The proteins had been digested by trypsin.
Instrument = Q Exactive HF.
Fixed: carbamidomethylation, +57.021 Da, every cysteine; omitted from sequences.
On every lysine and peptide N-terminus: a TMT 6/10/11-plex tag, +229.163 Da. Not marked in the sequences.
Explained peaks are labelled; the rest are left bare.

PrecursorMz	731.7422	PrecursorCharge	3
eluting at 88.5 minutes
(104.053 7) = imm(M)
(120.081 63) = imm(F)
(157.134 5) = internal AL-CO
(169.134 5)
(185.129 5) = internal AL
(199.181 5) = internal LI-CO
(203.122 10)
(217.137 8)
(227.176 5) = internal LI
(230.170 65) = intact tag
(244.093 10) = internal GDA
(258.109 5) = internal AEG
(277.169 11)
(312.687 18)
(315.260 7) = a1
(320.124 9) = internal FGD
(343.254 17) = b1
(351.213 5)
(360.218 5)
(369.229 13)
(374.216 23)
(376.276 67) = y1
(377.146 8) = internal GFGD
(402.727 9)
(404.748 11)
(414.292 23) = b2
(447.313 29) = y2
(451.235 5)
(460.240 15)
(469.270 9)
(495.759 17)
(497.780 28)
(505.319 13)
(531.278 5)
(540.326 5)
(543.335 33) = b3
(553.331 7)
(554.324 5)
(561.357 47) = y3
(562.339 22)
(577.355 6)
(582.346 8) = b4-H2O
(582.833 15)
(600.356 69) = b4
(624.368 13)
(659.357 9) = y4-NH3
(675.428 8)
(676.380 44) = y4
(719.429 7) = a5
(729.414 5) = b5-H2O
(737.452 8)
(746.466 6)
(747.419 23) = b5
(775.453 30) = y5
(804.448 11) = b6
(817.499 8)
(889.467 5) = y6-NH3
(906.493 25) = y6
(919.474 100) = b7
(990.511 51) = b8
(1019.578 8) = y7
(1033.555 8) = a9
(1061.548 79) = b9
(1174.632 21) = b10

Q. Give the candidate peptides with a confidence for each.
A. IAEGFGDAALIMVDNAK (0.99)

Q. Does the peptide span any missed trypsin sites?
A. The peptide contains none.

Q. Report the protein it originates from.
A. ER membrane protein complex subunit 8 (Emc8, O70378), residues 112 to 128; it is shared, with other genes numbering 1.